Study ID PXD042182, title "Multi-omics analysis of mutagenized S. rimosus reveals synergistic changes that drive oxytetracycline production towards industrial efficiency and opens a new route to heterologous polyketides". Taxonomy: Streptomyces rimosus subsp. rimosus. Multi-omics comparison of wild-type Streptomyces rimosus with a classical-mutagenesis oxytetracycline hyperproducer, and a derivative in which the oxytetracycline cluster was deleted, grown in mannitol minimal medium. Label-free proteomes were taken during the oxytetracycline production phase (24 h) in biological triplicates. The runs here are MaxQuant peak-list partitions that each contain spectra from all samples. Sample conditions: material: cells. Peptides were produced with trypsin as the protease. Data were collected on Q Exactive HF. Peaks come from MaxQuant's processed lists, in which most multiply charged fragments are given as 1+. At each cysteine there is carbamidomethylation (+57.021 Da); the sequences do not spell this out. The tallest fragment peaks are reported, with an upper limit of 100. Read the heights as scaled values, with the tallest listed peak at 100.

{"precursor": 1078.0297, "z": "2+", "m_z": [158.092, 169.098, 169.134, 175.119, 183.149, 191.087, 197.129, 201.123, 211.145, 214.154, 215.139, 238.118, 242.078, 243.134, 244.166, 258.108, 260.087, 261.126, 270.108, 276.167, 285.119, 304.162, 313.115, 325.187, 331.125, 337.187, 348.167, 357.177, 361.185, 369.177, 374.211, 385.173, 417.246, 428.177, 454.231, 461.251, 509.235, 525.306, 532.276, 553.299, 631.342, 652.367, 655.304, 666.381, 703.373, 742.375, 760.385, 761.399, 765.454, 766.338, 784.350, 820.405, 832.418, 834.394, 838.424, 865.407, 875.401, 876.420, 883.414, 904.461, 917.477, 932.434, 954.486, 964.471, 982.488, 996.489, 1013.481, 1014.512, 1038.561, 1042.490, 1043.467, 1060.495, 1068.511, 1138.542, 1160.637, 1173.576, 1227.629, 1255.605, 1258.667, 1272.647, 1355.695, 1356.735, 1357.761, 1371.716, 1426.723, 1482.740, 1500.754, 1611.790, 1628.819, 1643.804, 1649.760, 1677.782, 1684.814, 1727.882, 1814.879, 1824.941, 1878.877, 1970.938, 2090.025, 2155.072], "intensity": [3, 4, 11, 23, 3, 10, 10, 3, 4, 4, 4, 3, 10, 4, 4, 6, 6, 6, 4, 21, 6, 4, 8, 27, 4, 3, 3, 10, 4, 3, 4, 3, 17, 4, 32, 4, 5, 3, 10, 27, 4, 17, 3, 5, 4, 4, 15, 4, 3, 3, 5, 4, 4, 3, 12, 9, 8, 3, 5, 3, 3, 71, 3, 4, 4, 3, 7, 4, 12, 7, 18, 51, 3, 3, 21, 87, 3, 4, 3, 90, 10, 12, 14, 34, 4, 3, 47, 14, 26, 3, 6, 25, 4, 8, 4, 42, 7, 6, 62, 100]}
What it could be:
#1 GDSAPVQEVVLQGDEVDLER (99%)
Mods: none; Precursor mass error: +0.4 ppm; Intensity explained: 64%; Bond coverage: 16 of 19; Species: Streptomyces rimosus; Measured neutral mass: 2154.045 Da; Residues whose order the peaks leave open: G1-S3, G13-D14
Fragment annotation: [(175.119, "y1"), (304.162, "y2"), (417.246, "y3"), (532.276, "y4"), (631.342, "y5"), (760.385, "y6"), (932.434, "y8"), (1060.495, "y9"), (1173.576, "y10"), (1272.647, "y11"), (1371.716, "y12"), (1500.754, "y13"), (1628.819, "y14"), (1727.882, "y15"), (1824.941, "y16"), (260.087, "b3"), (331.125, "b4"), (428.177, "b5"), (655.304, "b7"), (784.350, "b8"), (883.414, "b9"), (982.488, "b10"), (158.092, "y1-NH3"), (742.375, "y6-H2O"), (1042.490, "y9-H2O"), (1043.467, "y9-NH3"), (1255.605, "y11-NH3"), (1482.740, "y13-H2O"), (1611.790, "y14-NH3"), (904.461, "y16-NH3^2"), (242.078, "b3-H2O"), (313.115, "b4-H2O"), (509.235, "b6-H2O"), (766.338, "b8-H2O"), (865.407, "b9-H2O"), (964.471, "b10-H2O"), (954.486, "a10"), (169.098, "internal AP"), (169.134, "internal PV-CO"), (197.129, "internal PV"), (215.139, "internal LE-CO"), (243.134, "internal LE"), (258.108, "internal QE"), (325.187, "internal PVQ"), (357.177, "internal VQE"), (454.231, "internal PVQE"), (553.299, "internal PVQEV"), (652.367, "internal PVQEVV")]